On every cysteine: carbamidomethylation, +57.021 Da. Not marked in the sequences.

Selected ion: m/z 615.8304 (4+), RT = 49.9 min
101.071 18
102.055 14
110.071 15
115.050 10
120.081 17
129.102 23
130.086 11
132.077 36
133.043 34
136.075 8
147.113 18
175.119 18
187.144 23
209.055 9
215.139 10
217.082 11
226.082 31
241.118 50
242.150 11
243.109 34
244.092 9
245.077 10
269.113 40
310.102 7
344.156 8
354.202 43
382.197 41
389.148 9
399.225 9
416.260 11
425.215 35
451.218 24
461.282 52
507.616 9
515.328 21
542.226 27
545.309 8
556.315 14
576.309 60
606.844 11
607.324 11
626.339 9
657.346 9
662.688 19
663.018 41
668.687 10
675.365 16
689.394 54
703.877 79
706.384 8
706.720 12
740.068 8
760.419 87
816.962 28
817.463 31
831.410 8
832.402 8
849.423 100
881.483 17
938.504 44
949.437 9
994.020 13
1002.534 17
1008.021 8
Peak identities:
mz,ion
101.071,immonium Q
102.055,immonium E
110.071,immonium H
175.119,y1
226.082,b2-NH3
243.109,b2
344.156,b3
416.260,y3
515.328,y4
556.315,y9²⁺
668.687,y17³⁺
675.365,y11²⁺
703.877,y12²⁺
706.384,y18³⁺
706.720,y18³⁺ M+1
740.068,y19³⁺
760.419,y13²⁺
816.962,y14²⁺
817.463,y14²⁺ M+1
881.483,y15²⁺
938.504,y16²⁺
994.020,y17-NH3²⁺
1002.534,y17²⁺
ID: NQTLQNEILGHTPRVEDVLQR [0.99]
Modified residues: none
Molecular formula: C104H174N34O35
Calculated monoisotopic mass: 2459.2881 Da
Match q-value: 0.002
Source protein: Spectrin beta chain, erythrocytic (SPTB, P11277)
Location: 1520-1540
Order taken from the database: N1-Q2, H11-T12, P13-D17, L19-Q20

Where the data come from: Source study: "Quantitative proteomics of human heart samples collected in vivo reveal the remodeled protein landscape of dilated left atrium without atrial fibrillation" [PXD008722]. This sample is of Homo sapiens origin. Sample conditions: material: right atrium biopsy; clinical group: mitral valve regurgitation; fraction: 11. The enzyme used for digestion was trypsin. The peptide ions were fragmented by HCD; the mass spectrometer was Q Exactive.